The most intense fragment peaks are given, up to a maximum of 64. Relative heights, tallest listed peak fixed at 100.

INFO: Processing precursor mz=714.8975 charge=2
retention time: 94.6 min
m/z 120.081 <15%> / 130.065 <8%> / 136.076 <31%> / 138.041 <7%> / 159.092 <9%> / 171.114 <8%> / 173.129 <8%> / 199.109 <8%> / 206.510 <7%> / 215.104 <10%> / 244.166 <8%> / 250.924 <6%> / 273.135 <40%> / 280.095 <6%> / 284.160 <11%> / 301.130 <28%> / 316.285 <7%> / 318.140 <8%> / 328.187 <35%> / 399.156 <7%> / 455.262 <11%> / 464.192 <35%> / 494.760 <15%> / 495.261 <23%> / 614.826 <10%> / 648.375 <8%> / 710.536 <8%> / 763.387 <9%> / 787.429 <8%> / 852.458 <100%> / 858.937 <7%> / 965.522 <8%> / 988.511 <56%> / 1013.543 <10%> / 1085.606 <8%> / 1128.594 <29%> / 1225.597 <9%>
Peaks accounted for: 648.375 (y6), 763.387 (y7), 988.511 (y9), 494.760 (y9^2), 215.104 (b2), 328.187 (b3), 852.458 (b8), 136.076 (imm. Y)
Best hit: VDLLPQDAPGYLK
Chance of being right: 90%
Other contenders: none close
Molecular formula: C66H105N15O20
Explained intensity: 43%
From protein: Nitric oxide-associated protein 1 (Noa1, Q9JJG9)
Position in protein: 251-263
Organism: Mus musculus
Neutral mass: 1427.780 Da

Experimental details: The material is from Mus musculus. Recorded for this sample: strain: F9; tumor type: teratocarcinoma; extract: membrane-enriched fraction. Digestion protease: trypsin. Spectra from Q Exactive, fragmentation method HCD.